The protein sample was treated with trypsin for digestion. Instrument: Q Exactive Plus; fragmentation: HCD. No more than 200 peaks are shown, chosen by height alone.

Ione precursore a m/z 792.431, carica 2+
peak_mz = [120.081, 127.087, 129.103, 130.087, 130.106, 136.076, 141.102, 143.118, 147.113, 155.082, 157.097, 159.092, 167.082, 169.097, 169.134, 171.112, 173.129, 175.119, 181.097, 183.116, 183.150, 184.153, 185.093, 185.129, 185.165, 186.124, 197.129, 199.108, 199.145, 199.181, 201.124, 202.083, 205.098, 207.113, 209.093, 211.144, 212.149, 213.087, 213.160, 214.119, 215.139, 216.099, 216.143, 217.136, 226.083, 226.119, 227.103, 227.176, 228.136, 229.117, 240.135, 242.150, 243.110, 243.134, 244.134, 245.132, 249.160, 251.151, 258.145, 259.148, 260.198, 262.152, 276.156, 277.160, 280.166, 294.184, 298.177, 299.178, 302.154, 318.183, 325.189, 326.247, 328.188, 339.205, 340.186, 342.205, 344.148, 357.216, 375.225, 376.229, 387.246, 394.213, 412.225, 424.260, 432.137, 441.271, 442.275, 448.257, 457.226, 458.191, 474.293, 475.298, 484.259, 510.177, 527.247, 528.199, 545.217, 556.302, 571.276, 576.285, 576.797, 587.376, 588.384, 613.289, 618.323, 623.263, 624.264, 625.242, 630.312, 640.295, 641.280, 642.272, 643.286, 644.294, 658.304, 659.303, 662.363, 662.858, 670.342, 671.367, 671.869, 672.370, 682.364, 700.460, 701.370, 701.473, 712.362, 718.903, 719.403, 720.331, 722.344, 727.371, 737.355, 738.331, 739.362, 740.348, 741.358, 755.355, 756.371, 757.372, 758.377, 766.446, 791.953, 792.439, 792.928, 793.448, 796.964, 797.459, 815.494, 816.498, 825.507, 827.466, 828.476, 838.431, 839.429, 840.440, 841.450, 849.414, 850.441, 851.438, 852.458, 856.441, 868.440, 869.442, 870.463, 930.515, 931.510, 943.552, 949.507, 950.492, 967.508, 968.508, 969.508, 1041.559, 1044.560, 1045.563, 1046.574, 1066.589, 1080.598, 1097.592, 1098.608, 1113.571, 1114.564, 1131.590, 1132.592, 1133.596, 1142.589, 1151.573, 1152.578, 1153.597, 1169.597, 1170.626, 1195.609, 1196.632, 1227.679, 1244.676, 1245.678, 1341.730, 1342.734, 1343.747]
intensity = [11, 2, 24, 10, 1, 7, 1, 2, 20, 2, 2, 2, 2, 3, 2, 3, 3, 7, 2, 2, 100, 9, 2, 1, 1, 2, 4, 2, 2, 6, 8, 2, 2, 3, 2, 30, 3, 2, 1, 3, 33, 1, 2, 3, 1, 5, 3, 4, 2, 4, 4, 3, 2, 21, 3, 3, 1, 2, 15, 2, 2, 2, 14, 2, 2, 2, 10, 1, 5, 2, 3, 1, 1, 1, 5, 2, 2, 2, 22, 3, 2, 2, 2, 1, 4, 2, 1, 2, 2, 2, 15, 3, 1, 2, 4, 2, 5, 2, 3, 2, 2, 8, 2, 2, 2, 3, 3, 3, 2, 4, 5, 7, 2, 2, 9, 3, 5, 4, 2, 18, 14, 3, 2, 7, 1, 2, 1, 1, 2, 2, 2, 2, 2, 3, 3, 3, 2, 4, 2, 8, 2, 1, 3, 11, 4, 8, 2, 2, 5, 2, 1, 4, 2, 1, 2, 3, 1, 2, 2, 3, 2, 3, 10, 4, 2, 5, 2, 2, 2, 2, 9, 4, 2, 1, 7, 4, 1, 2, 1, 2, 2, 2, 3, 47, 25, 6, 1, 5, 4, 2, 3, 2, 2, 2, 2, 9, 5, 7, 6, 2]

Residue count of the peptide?
14 residues.

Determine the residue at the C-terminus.
Lysine, written K.

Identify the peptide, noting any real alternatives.
LEPISNDDLLVVEK
Confidence in the match: 0.99

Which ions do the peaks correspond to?
129.103 [y1-H2O]; 130.087 [y1-NH3]; 130.106 [y1-H2O iso1]; 147.113 [y1]; 215.139 [a2]; 216.143 [a2 iso1]; 243.134 [b2]; 258.145 [y2-H2O]; 259.148 [y2-H2O iso1]; 276.156 [y2]; 277.160 [y2 iso1]; 280.166 [int PIS-H2O]; 298.177 [int PIS]; 299.178 [int PIS iso1]; 326.247 [int LLV]; 328.188 [int VVE]; 340.186 [b3]; 342.205 [int DLL]; 344.148 [int DDL]; 357.216 [y3-H2O]; 375.225 [y3]; 376.229 [y3 iso1]; 432.137 [int SNDD]; 441.271 [int DLLV]; 442.275 [int DLLV iso1]; 457.226 [int DDLL]; 458.191 [int NDDL]; 474.293 [y4]; 475.298 [y4 iso1]; 527.247 [int PISND]; 587.376 [y5]; 588.384 [y5 iso1]; 642.272 [int PISNDD]; 662.363 [y12-H2O++]; 671.367 [y12++]; 671.869 [y12++ iso1]; 672.370 [y12++ iso2]; 700.460 [y6]; 727.371 [y13-NH3++]; 815.494 [y7]; 816.498 [y7 iso1]; 930.515 [y8]; 931.510 [y8 iso1]; 1044.560 [y9]; 1045.563 [y9 iso1]; 1046.574 [y9 iso2]; 1113.571 [y10-H2O]; 1114.564 [y10-NH3]; 1131.590 [y10]; 1132.592 [y10 iso1]; 1133.596 [y10 iso2]; 1244.676 [y11]; 1245.678 [y11 iso1]; 1341.730 [y12]; 1342.734 [y12 iso1]; 1343.747 [y12 iso2]

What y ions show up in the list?
y1, y2, y3, y4, y5, y6, y7, y8, y9, y10, y11 and y12.